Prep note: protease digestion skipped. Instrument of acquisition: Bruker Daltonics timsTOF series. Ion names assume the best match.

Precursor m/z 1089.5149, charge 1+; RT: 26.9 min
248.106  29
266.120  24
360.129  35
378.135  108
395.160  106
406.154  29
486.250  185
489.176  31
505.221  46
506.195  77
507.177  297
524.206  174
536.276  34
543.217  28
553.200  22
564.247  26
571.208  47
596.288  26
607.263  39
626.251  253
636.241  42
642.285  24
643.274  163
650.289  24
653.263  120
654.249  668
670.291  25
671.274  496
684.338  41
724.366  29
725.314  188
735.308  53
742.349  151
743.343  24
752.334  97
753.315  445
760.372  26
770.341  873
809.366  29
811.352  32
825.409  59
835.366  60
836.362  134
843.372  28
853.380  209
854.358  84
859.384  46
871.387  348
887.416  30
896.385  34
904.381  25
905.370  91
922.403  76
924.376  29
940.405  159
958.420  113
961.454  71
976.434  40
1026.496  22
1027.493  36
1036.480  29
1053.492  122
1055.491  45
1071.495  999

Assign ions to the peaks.
961.45 y8
266.12 b2
395.16 b3
524.21 b4
671.27 b5
770.34 b6
871.39 b7
958.42 b8
506.20 b4-18
507.18 b4-17
653.26 b5-18
654.25 b5-17
752.33 b6-18
753.32 b6-17
853.38 b7-18
854.36 b7-17
940.41 b8-18
643.27 a5
742.35 a6
1071.50 prec-18
406.15 internal EEF
505.22 internal EEFV
543.22 internal HEEF
743.34 a6+i

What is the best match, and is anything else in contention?
QHEEFVTSL
Certainty: confident, 99%
Close rivals: none close